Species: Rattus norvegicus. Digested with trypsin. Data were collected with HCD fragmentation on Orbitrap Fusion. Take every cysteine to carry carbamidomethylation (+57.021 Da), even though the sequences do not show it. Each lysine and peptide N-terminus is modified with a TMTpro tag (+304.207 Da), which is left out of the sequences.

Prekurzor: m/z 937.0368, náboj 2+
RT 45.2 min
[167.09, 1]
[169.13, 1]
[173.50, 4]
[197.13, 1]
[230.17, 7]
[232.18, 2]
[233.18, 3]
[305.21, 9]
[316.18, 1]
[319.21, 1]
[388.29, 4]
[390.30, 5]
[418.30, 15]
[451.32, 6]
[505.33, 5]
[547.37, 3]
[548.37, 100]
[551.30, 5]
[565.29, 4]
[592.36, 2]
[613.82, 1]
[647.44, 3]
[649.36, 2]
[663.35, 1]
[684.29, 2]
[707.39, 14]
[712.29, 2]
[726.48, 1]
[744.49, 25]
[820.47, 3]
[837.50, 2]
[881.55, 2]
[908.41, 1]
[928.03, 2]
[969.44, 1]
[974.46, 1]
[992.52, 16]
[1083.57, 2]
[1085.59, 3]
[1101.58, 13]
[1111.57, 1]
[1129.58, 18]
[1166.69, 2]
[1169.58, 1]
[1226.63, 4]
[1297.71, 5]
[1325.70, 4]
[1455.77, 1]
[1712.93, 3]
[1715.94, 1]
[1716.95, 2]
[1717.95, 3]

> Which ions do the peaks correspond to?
[(169.13, "int PV-CO"), (197.13, "int PV"), (305.21, "intact tag"), (390.30, "a(1)"), (418.30, "b(1)"), (451.32, "y(1)"), (505.33, "b(2)"), (548.37, "y(2)"), (565.29, "b(8)^2+"), (592.36, "b(3)"), (613.82, "b(9)^2+"), (647.44, "y(3)"), (663.35, "b(10)^2+"), (707.39, "b(4)"), (726.48, "y(4)-H2O"), (744.49, "y(4)"), (820.47, "b(5)"), (881.55, "y(5)"), (928.03, "prec-H2O^2+"), (992.52, "b(7)"), (1101.58, "a(8)"), (1111.57, "b(8)-H2O"), (1129.58, "b(8)"), (1166.69, "y(8)"), (1226.63, "b(9)"), (1297.71, "a(10)"), (1325.70, "b(10)"), (1455.77, "y(11)")]

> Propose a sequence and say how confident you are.
ISSDLDGHPVPK [confident, 99%]

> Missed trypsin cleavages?
No missed cleavages.